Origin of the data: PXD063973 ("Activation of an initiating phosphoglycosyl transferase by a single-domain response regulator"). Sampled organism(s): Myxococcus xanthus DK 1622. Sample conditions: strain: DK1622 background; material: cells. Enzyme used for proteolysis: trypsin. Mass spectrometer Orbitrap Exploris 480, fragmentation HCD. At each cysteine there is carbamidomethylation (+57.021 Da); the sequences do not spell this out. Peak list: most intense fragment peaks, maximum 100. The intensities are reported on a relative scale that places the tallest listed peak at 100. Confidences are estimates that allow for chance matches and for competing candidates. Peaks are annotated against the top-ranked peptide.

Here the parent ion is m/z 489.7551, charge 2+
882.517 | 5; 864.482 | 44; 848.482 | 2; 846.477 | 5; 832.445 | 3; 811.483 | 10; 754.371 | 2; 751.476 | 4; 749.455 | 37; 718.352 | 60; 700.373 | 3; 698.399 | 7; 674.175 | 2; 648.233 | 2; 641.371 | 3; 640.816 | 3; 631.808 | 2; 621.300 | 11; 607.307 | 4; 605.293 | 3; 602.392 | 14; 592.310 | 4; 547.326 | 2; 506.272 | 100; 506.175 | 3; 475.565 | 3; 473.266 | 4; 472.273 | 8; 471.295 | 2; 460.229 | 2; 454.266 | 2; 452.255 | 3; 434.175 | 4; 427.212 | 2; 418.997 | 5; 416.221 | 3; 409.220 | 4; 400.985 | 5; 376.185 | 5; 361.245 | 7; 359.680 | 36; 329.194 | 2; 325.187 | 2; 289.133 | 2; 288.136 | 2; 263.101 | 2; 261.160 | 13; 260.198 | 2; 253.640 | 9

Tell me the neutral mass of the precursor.
First m/z − 1.00728, then × 2: 977.496 Da.

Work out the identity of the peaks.
y3 +FSR at 409.22 | y4 +P at 506.27 | y4 2+ at 253.64 | y5 +D at 621.30 | y6 +P at 718.35 | y6 2+ at 359.68 | y7 2+ +L at 416.22 | b2 +FL at 261.16

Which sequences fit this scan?
1) FLPDPFSR 0.99